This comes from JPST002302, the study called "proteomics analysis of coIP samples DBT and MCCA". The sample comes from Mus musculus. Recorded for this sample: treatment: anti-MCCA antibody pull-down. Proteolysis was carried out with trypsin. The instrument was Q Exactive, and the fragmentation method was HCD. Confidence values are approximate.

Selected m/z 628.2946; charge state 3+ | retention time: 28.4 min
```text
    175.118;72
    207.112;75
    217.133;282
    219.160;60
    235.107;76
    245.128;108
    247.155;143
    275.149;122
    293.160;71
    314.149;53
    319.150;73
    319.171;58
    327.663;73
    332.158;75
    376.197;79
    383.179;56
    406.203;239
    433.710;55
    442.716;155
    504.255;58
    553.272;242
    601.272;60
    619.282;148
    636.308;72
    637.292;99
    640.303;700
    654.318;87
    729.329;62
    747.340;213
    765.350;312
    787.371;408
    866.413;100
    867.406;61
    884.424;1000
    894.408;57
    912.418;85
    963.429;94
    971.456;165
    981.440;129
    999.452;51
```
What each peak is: y1 (175.118) | internal FS-CO (207.112) | internal PF-CO (217.133) | internal FS (235.107) | internal PF (245.128) | b2-H2O (275.149) | b2 (293.160) | internal FSP-H2O (314.149) | b5++ (319.150) | y3 (319.171) | internal FSP (332.158) | b3-H2O (376.197) | b6++ (383.179) | y4 (406.203) | y8-H2O++ (433.710) | y8++ (442.716) | b4-H2O (504.255) | y5 (553.272) | b5-H2O (619.282) | b5 (637.292) | y6 (640.303) | b6-H2O (747.340) | b6 (765.350) | y7 (787.371) | y8-H2O (866.413) | y8 (884.424) | b7-H2O (894.408) | b7 (912.418) | y9 (971.456) | b8-H2O (981.440) | b8 (999.452)
Best candidate: (ac)-LHTQDQFSPFSFSSGR - 90%
PTMs: acetylation on the N-terminus
Formula: C84H119N23O27
Error: -1.4 ppm
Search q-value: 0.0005
Species: Mus musculus